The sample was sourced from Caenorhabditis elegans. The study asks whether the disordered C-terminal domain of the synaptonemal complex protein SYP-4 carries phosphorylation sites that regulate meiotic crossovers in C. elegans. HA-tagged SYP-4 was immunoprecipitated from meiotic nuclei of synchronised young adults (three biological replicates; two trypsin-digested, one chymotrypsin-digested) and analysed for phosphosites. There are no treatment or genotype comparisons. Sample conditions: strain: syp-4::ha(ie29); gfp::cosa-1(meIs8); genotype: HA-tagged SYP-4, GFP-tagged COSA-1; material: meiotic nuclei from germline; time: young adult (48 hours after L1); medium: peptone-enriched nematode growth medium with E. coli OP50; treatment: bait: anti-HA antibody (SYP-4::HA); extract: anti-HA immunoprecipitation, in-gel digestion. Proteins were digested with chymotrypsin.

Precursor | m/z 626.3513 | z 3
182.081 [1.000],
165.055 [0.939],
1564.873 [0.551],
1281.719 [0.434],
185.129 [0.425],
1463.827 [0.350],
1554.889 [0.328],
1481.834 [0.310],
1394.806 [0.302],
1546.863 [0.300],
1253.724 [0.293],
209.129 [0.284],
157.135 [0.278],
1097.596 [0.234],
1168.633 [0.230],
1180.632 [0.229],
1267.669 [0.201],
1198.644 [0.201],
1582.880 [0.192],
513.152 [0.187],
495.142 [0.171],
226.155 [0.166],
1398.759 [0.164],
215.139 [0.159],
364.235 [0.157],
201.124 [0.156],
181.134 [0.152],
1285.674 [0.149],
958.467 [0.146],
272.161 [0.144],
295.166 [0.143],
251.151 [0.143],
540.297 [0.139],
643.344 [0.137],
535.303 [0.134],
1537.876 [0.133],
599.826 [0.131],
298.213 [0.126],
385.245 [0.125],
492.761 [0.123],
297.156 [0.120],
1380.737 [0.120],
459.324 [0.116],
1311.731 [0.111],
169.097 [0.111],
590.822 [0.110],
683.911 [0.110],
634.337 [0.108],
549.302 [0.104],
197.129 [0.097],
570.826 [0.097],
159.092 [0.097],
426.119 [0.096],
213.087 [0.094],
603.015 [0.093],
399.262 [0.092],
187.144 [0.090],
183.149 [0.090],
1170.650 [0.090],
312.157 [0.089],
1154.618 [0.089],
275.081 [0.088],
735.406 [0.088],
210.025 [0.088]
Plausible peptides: {"IAISPKSADREIISTLY": "secure, 99%"}
Theoretical neutral mass: 1876.0306 Da
Precursor mass error: +0.8 ppm
Bond coverage: 11 of 16
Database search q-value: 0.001
Protein's organism: Caenorhabditis elegans
Residues whose order the peaks leave open: I1-A2, P5-K6, A8-E11
Marked peaks:
- 182.081: y1
- 295.166: y2
- 1180.632: y10
- 634.337: y11(2+)
- 185.129: b2
- 298.213: b3
- 385.245: b4
- 1168.633: b11
- 1281.719: b12
- 1394.806: b13
- 1481.834: b14
- 1582.880: b15
- 1463.827: b14-H2O
- 1564.873: b15-H2O
- 157.135: a2
- 1253.724: a12
- 1554.889: a15
- 187.144: internal TL-CO
- 197.129: internal TL-H2O
- 201.124: internal IS
- 215.139: internal TL
- 226.155: internal PK
- 272.161: internal AIS